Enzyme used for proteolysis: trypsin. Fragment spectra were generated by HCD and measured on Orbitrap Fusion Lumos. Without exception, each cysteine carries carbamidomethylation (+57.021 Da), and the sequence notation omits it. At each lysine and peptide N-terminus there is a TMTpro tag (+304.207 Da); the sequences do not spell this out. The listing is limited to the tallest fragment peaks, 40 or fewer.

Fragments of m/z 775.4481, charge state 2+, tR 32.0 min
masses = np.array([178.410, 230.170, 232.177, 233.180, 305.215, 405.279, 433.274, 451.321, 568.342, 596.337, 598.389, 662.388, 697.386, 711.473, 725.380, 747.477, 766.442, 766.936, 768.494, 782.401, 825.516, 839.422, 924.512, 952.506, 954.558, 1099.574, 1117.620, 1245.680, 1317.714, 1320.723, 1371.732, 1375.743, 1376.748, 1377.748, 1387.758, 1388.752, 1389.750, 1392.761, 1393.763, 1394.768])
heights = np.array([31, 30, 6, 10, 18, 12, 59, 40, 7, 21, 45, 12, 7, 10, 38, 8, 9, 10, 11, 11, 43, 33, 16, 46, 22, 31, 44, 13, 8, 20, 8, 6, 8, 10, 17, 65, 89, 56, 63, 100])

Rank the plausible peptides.
QYEGGIFK
Conf.: 99%

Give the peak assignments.
mz,ion
451.321,y1
598.389,y2
711.473,y3
768.494,y4
825.516,y5
954.558,y6
1117.620,y7
433.274,b1
596.337,b2
725.380,b3
782.401,b4
839.422,b5
952.506,b6
1099.574,b7
405.279,a1
568.342,a2
697.386,a3
924.512,a6
766.442,p-H2O 2+
766.936,p-NH3 2+
305.215,tag ion

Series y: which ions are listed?
y1, y2, y3, y4, y5, y6 and y7.

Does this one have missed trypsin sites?
None present.

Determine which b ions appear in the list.
b1, b2, b3, b4, b5, b6 and b7.